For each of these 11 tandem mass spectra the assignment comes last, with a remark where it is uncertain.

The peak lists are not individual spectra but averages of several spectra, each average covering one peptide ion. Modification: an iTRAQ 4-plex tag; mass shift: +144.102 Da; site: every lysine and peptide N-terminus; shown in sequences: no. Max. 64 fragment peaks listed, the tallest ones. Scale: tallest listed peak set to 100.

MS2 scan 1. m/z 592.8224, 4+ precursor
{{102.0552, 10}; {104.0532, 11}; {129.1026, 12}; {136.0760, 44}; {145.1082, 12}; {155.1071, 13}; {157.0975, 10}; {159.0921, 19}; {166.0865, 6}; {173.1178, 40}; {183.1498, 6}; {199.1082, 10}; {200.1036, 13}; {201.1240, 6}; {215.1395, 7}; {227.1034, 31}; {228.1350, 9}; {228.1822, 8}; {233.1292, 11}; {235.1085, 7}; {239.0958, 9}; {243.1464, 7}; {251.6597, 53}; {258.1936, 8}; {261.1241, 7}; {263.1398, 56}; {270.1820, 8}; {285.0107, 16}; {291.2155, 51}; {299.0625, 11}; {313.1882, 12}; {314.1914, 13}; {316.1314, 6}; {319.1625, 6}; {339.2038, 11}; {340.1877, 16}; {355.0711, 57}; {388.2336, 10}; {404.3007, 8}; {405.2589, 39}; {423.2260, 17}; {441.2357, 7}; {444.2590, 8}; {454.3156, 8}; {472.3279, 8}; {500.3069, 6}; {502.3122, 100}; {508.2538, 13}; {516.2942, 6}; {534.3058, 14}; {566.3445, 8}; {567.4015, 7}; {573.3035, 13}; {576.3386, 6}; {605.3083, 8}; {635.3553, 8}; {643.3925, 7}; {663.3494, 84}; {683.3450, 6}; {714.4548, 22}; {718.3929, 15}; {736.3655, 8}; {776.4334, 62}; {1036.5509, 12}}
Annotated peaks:
291.2155  y1
405.2589  y2
502.3122  y3
251.6597  y3++
258.1936  b1
534.3058  b3
663.3494  b4
776.4334  b5
1036.5509  b7
388.2336  y2-NH3
243.1464  y3-NH3++
516.2942  b3-H2O
635.3553  a4
129.1026  internal GV-CO
157.0975  internal GV
199.1082  internal PE-CO
215.1395  internal LT
227.1034  internal PE
233.1292  internal PY-CO
235.1085  internal FS
261.1241  internal PY
340.1877  internal EIP
441.2357  internal PELT
102.0552  immonium E
136.0760  immonium Y
145.1082  intact tag
Sequence: IEFEIPYPELTFSGVPNK - 0.90
Elemental formula: C107[13C]6H170N22[15N]2O31

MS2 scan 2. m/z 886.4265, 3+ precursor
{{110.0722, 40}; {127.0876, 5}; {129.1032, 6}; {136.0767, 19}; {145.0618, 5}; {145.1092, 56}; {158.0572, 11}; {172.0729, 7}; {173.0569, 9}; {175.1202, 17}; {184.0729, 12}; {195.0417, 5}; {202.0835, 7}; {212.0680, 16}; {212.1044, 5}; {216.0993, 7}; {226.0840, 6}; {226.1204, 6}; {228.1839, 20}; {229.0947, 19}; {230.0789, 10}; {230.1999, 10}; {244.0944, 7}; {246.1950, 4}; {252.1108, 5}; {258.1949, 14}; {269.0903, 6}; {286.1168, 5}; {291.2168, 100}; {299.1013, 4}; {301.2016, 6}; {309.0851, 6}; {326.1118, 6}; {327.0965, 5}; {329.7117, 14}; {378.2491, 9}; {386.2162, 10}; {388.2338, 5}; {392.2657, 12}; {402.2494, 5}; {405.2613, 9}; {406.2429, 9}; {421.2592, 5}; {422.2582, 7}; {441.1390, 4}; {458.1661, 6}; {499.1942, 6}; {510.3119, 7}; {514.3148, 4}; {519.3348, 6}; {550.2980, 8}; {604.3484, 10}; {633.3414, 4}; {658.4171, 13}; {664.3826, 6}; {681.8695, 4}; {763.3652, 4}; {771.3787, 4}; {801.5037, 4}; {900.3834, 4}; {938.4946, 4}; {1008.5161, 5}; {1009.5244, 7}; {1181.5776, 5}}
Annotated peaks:
291.2168  y1
406.2429  y2
510.3119  y6++
681.8695  y9++
258.1949  b1
421.2592  b2
550.2980  b3
388.2338  y2-H2O
633.3414  b4-H2O
230.1999  a1
458.1661  internal NDNN
136.0767  immonium Y
145.1092  intact tag
Sequence: IYETNEDGNDNNDNNKLDK - 0.90
Elemental formula: C101[13C]9H173N30[15N]3O43

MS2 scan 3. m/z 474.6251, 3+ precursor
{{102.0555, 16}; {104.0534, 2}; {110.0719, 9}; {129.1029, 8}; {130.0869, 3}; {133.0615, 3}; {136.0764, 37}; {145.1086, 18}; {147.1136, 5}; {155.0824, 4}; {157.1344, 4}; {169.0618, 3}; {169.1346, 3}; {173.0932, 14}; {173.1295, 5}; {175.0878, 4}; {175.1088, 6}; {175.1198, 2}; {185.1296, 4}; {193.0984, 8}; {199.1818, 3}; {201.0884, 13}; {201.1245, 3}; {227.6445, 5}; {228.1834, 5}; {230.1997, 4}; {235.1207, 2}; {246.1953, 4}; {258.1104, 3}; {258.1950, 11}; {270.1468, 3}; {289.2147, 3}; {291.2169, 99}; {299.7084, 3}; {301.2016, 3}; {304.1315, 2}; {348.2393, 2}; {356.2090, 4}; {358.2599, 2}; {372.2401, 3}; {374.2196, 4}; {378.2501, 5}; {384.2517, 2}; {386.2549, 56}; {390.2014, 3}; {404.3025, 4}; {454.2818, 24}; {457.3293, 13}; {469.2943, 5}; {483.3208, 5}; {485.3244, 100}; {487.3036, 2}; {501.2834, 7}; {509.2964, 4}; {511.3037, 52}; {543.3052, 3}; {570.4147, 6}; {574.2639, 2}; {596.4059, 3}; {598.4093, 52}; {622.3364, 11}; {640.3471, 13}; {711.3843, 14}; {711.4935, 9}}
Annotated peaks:
291.2169  y1
454.2818  y2
227.6445  y2++
511.3037  y3
640.3471  y4
711.3843  y5
258.1950  b1
386.2549  b2
485.3244  b3
598.4093  b4
711.4935  b5
622.3364  y4-H2O
230.1997  a1
358.2599  a2
457.3293  a3
570.4147  a4
157.1344  internal IA-CO
173.0932  internal AE-CO
185.1296  internal IA
201.0884  internal AE
258.1104  internal AEG
102.0555  immonium E
136.0764  immonium Y
145.1086  intact tag
Sequence: LQVLIAEGYK - 0.99
Elemental formula: C61[13C]6H112N14[15N]2O17

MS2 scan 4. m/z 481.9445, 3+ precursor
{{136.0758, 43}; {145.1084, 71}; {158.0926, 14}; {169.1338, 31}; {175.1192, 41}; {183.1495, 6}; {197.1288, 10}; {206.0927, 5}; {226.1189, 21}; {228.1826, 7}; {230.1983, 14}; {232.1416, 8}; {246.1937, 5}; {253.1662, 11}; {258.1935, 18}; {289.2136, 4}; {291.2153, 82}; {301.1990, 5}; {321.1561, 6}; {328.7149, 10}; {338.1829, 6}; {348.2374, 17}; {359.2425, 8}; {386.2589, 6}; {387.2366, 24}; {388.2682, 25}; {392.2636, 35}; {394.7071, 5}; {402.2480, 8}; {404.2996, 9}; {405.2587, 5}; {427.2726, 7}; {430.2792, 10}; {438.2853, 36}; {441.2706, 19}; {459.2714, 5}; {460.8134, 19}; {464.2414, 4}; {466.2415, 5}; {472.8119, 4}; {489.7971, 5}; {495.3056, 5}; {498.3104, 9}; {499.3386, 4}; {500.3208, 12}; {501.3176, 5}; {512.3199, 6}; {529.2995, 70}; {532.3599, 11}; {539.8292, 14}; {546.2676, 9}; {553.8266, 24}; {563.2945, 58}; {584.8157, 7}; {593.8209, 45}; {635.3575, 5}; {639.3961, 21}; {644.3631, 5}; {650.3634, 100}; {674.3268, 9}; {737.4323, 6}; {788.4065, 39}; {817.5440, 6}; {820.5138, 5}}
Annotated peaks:
175.1192  y1
338.1829  y2
466.2415  y3
563.2945  y4
788.4065  y6
394.7071  y6++
529.2995  y8++
593.8209  y9++
258.1935  b1
387.2366  b2
500.3208  b3
328.7149  b4++
441.2706  b6++
489.7971  b7++
553.8266  b8++
635.3575  b9++
158.0926  y1-NH3
321.1561  y2-NH3
546.2676  y4-NH3
674.3268  y5-NH3
464.2414  y7-NH3++
584.8157  y9-H2O++
639.3961  b4-NH3
230.1983  a1
359.2425  a2
226.1189  internal PQ
495.3056  internal IRPQ
136.0758  immonium Y
145.1084  intact tag
501.3176  b3 isotope
Sequence: IEIRPQPQYR - 0.99
Elemental formula: C62[13C]3H106N19[15N]O17

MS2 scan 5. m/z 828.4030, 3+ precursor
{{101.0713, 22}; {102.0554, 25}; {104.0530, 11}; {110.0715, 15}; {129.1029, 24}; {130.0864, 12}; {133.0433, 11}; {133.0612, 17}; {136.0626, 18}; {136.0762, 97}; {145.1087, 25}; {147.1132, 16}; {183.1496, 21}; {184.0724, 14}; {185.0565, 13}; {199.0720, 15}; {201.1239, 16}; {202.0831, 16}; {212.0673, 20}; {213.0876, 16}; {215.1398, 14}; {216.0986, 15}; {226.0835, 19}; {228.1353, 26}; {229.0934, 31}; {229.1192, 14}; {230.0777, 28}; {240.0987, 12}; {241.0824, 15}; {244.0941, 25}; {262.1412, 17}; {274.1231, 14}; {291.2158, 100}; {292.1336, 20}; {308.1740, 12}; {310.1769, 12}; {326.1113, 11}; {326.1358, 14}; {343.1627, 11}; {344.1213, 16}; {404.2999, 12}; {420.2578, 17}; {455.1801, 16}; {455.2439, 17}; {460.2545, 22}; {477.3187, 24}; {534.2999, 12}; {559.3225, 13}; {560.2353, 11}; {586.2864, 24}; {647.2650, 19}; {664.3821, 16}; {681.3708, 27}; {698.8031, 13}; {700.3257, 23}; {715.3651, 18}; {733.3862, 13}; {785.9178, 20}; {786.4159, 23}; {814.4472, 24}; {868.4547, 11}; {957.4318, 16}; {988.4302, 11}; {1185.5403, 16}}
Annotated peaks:
291.2158  y1
420.2578  y2
534.2999  y3
681.3708  y4
460.2545  b3
559.3225  b4
733.3862  b6
814.4472  b7-H2O
102.0554  immonium E
136.0762  immonium Y
145.1087  intact tag
Sequence: ISDVSSVIYS[Phospho]GNENIFNEK - 0.50 or ISDVSSVIY[Phospho]SGNENIFNEK - 0.20 or ISDVSS[Phospho]VIYSGNENIFNEK - 0.10 or ISDVS[Phospho]SVIYSGNENIFNEK - 0.10
The site of the modification is ambiguous.

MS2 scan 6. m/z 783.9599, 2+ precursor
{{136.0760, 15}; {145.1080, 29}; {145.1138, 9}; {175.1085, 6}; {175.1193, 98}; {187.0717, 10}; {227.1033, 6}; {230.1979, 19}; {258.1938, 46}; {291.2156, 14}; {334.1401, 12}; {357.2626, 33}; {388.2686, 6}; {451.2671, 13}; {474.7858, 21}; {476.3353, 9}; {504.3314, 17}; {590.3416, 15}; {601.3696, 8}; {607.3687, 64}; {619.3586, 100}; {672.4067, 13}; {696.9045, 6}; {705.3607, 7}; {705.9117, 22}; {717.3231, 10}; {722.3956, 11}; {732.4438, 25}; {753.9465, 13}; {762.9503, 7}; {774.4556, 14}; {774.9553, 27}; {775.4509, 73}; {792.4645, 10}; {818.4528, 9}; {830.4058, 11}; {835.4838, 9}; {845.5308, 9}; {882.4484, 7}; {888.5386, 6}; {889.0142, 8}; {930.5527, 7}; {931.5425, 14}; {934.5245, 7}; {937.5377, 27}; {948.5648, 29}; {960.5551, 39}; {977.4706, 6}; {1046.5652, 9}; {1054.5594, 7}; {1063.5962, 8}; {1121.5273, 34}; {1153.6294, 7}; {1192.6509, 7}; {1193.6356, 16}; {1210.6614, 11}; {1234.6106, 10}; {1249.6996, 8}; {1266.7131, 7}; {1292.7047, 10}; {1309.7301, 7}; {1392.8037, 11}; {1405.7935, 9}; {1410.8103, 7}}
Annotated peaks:
175.1193  y1
607.3687  y4
722.3956  y5
835.4838  y6
948.5648  y7
474.7858  y7++
1063.5962  y8
1210.6614  y9
1309.7301  y10
258.1938  b1
357.2626  b2
504.3314  b3
619.3586  b4
732.4438  b5
845.5308  b6
960.5551  b7
1392.8037  b10
696.9045  b10++
590.3416  y4-NH3
818.4528  y6-NH3
930.5527  y7-H2O
931.5425  y7-NH3
1046.5652  y8-NH3
1192.6509  y9-H2O
1193.6356  y9-NH3
1292.7047  y10-NH3
230.1979  a1
476.3353  a3
774.9553  parent-H2O++
775.4509  parent-NH3++
136.0760  immonium Y
145.1080  intact tag
Sequence: LVFDILDLYRR - 0.99
Elemental formula: C71[13C]3H119N18[15N]O18

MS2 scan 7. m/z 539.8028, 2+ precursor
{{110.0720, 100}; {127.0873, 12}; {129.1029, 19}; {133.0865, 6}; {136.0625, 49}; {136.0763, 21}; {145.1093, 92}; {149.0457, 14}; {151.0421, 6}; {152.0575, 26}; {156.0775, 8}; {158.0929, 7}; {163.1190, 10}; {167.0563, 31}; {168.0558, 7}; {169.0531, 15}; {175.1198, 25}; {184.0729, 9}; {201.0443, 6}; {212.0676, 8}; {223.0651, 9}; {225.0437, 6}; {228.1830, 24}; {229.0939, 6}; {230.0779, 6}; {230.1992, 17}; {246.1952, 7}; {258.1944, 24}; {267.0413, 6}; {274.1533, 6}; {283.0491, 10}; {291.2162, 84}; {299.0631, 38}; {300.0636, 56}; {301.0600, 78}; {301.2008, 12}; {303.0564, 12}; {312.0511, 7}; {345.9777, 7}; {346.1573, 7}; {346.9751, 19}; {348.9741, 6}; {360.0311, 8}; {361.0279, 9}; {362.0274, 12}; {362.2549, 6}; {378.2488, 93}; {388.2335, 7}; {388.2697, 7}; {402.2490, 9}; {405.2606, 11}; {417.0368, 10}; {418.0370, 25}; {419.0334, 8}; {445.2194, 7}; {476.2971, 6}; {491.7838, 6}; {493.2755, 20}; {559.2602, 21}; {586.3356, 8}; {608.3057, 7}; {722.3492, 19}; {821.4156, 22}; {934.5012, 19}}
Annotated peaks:
291.2162  y1
378.2488  y2
493.2755  y3
608.3057  y4
722.3492  y5
821.4156  y6
258.1944  b1
586.3356  b4
230.1992  a1
145.1093  intact tag
Sequence: IVNDDSK - 0.99
Elemental formula: C40[13C]6H79N11[15N]2O16

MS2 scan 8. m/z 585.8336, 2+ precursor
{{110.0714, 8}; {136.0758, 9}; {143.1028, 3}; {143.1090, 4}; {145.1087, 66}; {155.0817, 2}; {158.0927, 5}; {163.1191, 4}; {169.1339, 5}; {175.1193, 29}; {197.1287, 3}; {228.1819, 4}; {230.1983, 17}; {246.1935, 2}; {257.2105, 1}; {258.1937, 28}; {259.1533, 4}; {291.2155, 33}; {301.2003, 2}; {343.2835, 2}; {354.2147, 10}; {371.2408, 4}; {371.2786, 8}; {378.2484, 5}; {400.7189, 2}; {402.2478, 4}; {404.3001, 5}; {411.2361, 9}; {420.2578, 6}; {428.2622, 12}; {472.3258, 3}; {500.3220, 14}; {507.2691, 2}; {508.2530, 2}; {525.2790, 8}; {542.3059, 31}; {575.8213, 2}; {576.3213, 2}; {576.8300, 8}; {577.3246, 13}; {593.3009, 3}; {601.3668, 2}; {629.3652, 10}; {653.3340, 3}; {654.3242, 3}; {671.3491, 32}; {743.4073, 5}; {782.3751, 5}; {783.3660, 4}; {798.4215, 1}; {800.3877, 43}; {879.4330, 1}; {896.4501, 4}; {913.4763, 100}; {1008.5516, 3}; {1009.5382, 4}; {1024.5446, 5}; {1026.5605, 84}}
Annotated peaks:
175.1193  y1
371.2408  y3
428.2622  y4
542.3059  y5
671.3491  y6
800.3877  y7
913.4763  y8
258.1937  b1
371.2786  b2
500.3220  b3
629.3652  b4
743.4073  b5
158.0927  y1-NH3
354.2147  y3-NH3
411.2361  y4-NH3
525.2790  y5-NH3
653.3340  y6-H2O
654.3242  y6-NH3
782.3751  y7-H2O
783.3660  y7-NH3
896.4501  y8-NH3
230.1983  a1
343.2835  a2
472.3258  a3
601.3668  a4
576.8300  parent-H2O++
577.3246  parent-NH3++
155.0817  internal GP
169.1339  internal PV-CO
197.1287  internal PV
145.1087  intact tag
Sequence: IIEENGPVR - 0.99
Elemental formula: C48[13C]3H87N14[15N]O16

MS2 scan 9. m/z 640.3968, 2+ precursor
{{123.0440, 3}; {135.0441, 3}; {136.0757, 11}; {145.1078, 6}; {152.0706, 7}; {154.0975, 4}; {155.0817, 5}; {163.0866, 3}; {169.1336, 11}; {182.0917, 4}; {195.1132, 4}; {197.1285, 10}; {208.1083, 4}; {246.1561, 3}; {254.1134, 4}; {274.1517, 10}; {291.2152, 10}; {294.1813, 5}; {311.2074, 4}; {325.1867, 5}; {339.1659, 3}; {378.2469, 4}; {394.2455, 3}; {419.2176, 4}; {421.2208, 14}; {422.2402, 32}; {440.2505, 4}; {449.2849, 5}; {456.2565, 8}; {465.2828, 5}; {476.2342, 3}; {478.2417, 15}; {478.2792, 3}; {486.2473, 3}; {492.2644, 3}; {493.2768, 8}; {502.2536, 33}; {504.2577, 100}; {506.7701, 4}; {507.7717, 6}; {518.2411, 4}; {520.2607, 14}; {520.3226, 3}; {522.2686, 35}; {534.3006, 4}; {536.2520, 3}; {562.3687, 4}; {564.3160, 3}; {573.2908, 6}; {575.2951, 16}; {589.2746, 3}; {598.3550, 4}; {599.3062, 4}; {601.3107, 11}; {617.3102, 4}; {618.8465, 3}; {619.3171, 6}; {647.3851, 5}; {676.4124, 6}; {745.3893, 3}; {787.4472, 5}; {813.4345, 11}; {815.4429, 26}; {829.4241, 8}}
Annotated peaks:
291.2152  y1
534.3006  y3
647.3851  y4
520.3226  b3
136.0757  immonium Y
145.1078  intact tag
Sequence: IVYILNEK - 0.90
Elemental formula: C55[13C]6H102N12[15N]2O15

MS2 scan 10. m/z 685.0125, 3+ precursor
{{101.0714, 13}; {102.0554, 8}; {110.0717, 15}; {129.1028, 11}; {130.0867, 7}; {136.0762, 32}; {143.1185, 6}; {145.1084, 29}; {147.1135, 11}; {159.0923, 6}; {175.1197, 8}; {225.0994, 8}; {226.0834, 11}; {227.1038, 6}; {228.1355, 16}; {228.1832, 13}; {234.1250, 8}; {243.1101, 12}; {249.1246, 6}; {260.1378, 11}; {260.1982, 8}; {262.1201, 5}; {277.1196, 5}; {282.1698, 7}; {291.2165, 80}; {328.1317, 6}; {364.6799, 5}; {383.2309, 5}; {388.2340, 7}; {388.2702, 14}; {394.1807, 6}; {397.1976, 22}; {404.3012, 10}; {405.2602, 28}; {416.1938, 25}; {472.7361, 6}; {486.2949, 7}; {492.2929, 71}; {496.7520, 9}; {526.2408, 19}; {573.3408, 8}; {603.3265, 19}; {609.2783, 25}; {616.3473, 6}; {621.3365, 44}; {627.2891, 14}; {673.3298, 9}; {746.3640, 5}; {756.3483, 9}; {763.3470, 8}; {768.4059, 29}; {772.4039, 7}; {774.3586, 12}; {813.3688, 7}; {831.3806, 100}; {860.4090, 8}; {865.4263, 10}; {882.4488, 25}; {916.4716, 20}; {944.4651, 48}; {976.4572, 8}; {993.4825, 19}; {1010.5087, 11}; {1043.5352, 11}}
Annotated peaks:
291.2165  y1
405.2602  y2
492.2929  y3
621.3365  y4
768.4059  y5
882.4488  y6
1010.5087  y7
282.1698  b1
397.1976  b2
526.2408  b3
627.2891  b4
774.3586  b5
831.3806  b6
416.1938  b6++
944.4651  b7
472.7361  b7++
1043.5352  b8
388.2340  y2-NH3
603.3265  y4-H2O
865.4263  y6-NH3
993.4825  y7-NH3
496.7520  y7-H2O++
609.2783  b4-H2O
756.3483  b5-H2O
813.3688  b6-H2O
746.3640  a5
916.4716  a7
228.1355  internal VQ
234.1250  internal NF-CO
243.1101  internal QN
249.1246  internal TF
262.1201  internal NF
277.1196  internal FE
101.0714  immonium Q
102.0554  immonium E
110.0717  immonium H
145.1084  intact tag
Sequence: HDETFGLVQNFESNK - 0.99
Elemental formula: C85[13C]6H137N23[15N]2O29

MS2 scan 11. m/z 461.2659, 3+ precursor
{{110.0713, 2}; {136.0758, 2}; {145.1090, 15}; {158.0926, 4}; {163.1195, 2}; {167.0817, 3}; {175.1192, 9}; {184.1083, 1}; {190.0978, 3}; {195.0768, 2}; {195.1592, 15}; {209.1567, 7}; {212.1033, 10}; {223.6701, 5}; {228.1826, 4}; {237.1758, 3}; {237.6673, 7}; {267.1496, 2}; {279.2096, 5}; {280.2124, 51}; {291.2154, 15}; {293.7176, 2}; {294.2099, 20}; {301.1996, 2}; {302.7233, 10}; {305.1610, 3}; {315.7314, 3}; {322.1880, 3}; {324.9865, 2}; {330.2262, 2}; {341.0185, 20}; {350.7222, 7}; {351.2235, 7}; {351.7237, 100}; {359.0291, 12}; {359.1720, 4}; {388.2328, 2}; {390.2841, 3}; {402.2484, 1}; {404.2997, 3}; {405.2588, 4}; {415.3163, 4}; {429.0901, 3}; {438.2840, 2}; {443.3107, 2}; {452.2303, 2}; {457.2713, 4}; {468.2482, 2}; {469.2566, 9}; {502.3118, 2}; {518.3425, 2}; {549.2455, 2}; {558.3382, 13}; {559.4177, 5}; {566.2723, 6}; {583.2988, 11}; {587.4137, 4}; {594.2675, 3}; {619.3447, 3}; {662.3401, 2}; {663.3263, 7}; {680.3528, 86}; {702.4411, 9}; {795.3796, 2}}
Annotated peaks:
175.1192  y1
322.1880  y2
469.2566  y3
583.2988  y4
680.3528  y5
795.3796  y6
209.1567  b1++
237.6673  b2++
587.4137  b3
294.2099  b3++
702.4411  b4
351.7237  b4++
457.2713  b6++
158.0926  y1-NH3
305.1610  y2-NH3
452.2303  y3-NH3
566.2723  y4-NH3
663.3263  y5-NH3
559.4177  a3
184.1083  internal PN-CO
212.1033  internal PN
359.1720  internal PNF
145.1090  intact tag
Sequence: KGLDPNFFR - 0.99
Elemental formula: C59[13C]6H100N16[15N]2O15

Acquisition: The sample was sourced from Plasmodium falciparum. Peptide fragmentation: HCD.